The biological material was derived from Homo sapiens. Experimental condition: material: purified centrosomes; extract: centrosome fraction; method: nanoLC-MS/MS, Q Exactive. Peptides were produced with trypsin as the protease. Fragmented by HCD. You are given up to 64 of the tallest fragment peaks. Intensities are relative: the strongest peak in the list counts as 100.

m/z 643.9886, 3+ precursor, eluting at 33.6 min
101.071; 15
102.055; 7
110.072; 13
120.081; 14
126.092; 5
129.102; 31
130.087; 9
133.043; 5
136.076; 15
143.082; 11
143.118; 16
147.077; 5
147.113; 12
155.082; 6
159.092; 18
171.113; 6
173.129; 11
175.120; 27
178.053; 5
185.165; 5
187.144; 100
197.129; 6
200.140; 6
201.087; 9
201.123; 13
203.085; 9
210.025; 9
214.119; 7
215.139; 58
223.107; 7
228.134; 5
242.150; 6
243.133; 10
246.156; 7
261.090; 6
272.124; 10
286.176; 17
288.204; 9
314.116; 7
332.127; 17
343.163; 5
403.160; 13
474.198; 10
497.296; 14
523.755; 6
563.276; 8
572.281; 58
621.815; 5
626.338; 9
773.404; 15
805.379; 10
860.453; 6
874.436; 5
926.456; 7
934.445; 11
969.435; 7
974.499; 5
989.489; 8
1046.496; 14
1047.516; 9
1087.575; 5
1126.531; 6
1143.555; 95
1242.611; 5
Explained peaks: 175.120 (y1+ +R) | 497.296 (y4+ +GHK) | 626.338 (y5+ +E) | 773.404 (y6+ +F) | 989.489 (y8+ +SE) | 1046.496 (y9+ +G) | 523.755 (y9++) | 1143.555 (y10+ +P) | 572.281 (y10++) | 621.815 (y11++ +V) | 215.139 (b2+ +TL) | 286.176 (b3+ +A) | 1126.531 (y10-NH3+) | 563.276 (y10-H2O++) | 197.129 (b2-H2O+) | 187.144 (a2+) | 143.082 (internal-AA) | 143.118 (internal-AV-CO) | 155.082 (internal-PG) | 171.113 (internal-AV) | 201.087 (internal-AE) | 203.085 (internal-MA) | 261.090 (internal-EM) | 272.124 (internal-AAE) | 314.116 (internal-AEM-H2O) | 332.127 (internal-AEM) | 102.055 (immonium E) | 110.072 (immonium H) | 120.081 (immonium F)
Peptide call: TLAAEMAVPGSEFEGHKR
P(correct): 99%
Chemical formula: C83H132N24O27S | Precursor mass error: +1.3 ppm | Explained intensity: 65% | Backbone bonds with an ion: 10 of 17 | From protein: Microtubule organization protein AKNA (AKNA, Q7Z591) | Residues: 1014-1031 | Organism: Homo sapiens | Observed mass: 1928.944 Da